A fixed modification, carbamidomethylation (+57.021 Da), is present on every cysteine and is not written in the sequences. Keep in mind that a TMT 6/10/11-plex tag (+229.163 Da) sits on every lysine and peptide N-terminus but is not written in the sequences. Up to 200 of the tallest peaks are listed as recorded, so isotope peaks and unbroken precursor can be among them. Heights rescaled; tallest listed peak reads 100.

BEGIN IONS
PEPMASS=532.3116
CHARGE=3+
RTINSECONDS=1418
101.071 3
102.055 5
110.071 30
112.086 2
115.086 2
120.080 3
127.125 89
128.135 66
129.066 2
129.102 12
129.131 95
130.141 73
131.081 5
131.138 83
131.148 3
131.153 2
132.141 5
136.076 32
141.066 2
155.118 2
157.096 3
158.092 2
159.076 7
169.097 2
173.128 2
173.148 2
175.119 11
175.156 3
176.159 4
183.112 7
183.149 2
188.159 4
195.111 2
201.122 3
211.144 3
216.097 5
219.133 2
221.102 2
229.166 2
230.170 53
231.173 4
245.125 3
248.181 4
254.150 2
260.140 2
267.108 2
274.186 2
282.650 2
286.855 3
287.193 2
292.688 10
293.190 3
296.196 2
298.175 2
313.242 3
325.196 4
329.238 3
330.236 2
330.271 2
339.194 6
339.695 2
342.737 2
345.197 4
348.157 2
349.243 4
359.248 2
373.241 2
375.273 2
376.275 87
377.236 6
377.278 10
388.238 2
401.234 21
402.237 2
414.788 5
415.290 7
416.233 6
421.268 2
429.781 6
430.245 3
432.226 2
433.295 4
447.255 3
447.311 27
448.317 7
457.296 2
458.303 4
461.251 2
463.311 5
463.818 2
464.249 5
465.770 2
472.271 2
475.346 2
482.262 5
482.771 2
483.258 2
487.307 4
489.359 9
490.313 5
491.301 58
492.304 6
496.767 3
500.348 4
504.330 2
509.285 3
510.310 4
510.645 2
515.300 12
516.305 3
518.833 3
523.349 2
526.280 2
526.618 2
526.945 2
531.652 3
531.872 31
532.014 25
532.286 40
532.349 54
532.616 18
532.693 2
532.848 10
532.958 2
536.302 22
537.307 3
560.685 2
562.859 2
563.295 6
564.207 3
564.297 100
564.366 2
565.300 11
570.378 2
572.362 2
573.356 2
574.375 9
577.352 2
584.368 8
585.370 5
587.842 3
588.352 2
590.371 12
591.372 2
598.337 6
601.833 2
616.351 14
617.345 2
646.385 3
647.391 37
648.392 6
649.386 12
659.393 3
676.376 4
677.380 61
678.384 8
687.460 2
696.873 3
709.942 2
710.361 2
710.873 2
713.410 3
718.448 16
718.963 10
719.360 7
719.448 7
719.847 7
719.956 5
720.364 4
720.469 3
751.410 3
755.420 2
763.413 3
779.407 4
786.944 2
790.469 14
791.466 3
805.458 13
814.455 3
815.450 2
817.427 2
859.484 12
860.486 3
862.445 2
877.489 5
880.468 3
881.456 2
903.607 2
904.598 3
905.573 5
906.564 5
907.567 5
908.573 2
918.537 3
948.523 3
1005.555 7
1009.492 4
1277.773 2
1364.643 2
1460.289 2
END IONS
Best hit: GNYILSAGVDK
Confidence: near certain, 99%
PTMs: only the fixed ones
Molecular formula: C66[13C]8H121N15[15N]2O21
Calculated monoisotopic mass: 1593.9132 Da
Precursor mass error: -0.1 ppm
Bonds covered: 9 of 10
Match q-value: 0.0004
Protein: Transducin beta like X1 (TBLX1, A0A1D5PI14)
Protein positions: 287-297
Neutral mass: 1593.913 Da
Stretches of unproven order: G1-N2
Assignments:
- 376.275: y1
- 491.301: y2
- 590.371: y3
- 647.391: y4
- 805.458: y6
- 918.537: y7
- 401.234: b2
- 564.297: b3
- 677.380: b4
- 790.469: b5
- 877.489: b6
- 948.523: b7
- 1005.555: b8
- 359.248: y1-NH3
- 572.362: y3-H2O
- 859.484: b6-H2O
- 373.241: a2
- 536.302: a3
- 649.386: a4
- 101.071: internal AG-CO
- 129.066: internal AG
- 129.102: internal GV-CO
- 131.081: internal SA-CO
- 141.066: internal SA-H2O
- 157.096: internal GV
- 159.076: internal SA
- 173.128: internal LS-CO
- 183.112: internal LS-H2O
- 201.122: internal LS
- 216.097: internal SAG
- 136.076: immonium Y
- 230.170: intact tag
- 127.125: reporter
- 128.135: reporter
- 129.131: reporter
- 130.141: reporter
- 131.138: reporter
- 131.148: reporter
- 132.141: reporter isotope
- 231.173: intact tag isotope
- 377.278: y1 isotope
- 402.237: b2 isotope
- 492.304: y2 isotope
- 537.307: a3 isotope
- 565.300: b3 isotope
- 591.372: y3 isotope
- 648.392: y4 isotope
- 678.384: b4 isotope
- 791.466: b5 isotope
- 860.486: b6-H2O isotope

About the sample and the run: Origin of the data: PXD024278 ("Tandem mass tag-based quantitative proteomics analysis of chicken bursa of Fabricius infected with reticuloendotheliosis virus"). The sample was taken from Gallus gallus. Conditions of this sample: strain: specific-pathogen-free chicken; material: bursa of Fabricius; fraction: 5. Digest: trypsin. Acquisition: HCD on Q Exactive Plus.